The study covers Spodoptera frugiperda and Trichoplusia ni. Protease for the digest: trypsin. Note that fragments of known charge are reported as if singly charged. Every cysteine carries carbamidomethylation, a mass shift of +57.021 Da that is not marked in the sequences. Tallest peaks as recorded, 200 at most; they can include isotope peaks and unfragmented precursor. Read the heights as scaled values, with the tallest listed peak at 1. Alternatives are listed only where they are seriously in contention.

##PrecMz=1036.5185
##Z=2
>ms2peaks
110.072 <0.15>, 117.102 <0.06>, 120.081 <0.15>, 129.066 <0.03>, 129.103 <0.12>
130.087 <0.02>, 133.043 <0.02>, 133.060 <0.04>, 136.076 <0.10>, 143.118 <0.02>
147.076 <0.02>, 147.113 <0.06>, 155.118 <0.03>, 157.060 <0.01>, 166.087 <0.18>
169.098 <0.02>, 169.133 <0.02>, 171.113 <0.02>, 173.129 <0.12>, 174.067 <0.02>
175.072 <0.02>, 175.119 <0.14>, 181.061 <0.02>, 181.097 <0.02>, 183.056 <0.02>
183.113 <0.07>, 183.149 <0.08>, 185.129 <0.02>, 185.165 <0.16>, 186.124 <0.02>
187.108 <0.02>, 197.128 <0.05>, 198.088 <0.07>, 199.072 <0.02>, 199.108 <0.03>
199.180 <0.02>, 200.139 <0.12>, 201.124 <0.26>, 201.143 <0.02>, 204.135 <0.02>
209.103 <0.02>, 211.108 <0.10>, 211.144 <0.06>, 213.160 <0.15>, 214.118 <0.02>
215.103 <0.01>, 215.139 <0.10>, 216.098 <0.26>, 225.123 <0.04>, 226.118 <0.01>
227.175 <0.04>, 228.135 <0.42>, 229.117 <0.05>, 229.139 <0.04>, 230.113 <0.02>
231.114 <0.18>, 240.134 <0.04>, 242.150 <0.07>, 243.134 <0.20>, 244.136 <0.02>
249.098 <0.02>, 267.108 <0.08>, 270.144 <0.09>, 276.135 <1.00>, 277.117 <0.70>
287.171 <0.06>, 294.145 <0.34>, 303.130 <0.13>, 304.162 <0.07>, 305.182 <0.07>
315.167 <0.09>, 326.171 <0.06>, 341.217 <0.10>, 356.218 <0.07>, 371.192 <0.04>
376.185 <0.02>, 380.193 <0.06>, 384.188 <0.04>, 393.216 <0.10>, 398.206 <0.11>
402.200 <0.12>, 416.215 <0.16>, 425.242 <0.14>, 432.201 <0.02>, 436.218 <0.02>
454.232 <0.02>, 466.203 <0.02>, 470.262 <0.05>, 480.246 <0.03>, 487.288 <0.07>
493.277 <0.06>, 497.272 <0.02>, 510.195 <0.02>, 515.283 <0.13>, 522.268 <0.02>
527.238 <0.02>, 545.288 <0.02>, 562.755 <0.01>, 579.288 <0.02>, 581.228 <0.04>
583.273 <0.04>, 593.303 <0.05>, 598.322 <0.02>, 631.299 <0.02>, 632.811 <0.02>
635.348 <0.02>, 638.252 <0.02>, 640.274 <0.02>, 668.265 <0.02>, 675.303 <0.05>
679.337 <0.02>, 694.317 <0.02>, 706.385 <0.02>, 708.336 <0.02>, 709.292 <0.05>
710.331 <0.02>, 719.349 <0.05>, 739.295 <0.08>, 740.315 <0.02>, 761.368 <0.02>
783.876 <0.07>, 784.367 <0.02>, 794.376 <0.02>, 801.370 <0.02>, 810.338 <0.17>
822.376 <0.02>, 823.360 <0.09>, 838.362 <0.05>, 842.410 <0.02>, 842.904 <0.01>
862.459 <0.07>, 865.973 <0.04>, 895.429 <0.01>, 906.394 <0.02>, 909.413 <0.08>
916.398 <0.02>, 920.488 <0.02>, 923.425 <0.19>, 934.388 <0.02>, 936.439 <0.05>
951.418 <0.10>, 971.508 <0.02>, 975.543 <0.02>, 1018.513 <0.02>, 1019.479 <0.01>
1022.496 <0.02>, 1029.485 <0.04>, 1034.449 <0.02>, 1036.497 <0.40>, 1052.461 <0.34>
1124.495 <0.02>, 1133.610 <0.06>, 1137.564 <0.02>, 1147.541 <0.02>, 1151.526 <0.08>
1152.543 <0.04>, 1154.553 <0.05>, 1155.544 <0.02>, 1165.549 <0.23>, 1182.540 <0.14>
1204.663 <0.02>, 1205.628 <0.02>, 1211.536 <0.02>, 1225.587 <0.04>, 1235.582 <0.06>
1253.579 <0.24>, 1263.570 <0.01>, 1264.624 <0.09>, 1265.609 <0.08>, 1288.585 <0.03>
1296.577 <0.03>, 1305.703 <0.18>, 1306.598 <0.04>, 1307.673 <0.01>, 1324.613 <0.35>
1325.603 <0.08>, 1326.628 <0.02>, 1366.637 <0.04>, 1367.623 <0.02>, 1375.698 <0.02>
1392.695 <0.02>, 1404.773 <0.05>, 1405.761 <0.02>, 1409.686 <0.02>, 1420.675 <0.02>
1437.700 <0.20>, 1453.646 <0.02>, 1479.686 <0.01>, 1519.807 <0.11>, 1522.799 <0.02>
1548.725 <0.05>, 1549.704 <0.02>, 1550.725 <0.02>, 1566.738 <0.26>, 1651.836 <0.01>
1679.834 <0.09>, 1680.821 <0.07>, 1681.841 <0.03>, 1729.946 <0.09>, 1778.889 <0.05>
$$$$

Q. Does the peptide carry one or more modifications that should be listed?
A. None.

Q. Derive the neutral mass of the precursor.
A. Taking the proton mass 1.00728 off the m/z and then multiplying by 2 gives 2071.022 Da.

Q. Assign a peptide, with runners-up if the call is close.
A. LSSQVTQDDAHAAIELVQF, probability 0.99

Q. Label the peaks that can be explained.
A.
  110.072 H immonium
  120.081 F immonium
  166.087 y1
  173.129 a2
  183.113 b2-H2O
  201.124 b2
  270.144 b3-H2O
  276.135 y2-H2O
  277.117 y2-NH3
  294.145 y2
  303.130 internal SSQ
  315.167 internal SQV
  341.217 internal LVQ
  356.218 internal IEL
  376.185 y3-NH3
  393.216 y3
  398.206 b4-H2O
  402.200 internal SSQV
  416.215 b4
  470.262 internal ELVQ
  487.288 a5
  497.272 b5-H2O
  515.283 b5
  598.322 b6-H2O
  719.349 b14(2+)
  783.876 b15(2+)
  1154.553 a11
  1182.540 b11
  1225.587 a12
  1253.579 b12
  1306.598 b13-H2O
  1324.613 b13
  1420.675 b14-NH3
  1437.700 b14
  1548.725 b15-H2O
  1549.704 b15-NH3
  1566.738 b15
  1651.836 a16
  1679.834 b16
  1778.889 b17

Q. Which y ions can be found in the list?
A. y1, y2 and y3.

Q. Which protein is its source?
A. DNA replication licensing factor MCM3 (LOC118269633, A0A2H1WWS3, Spodoptera frugiperda), residues 632 to 650.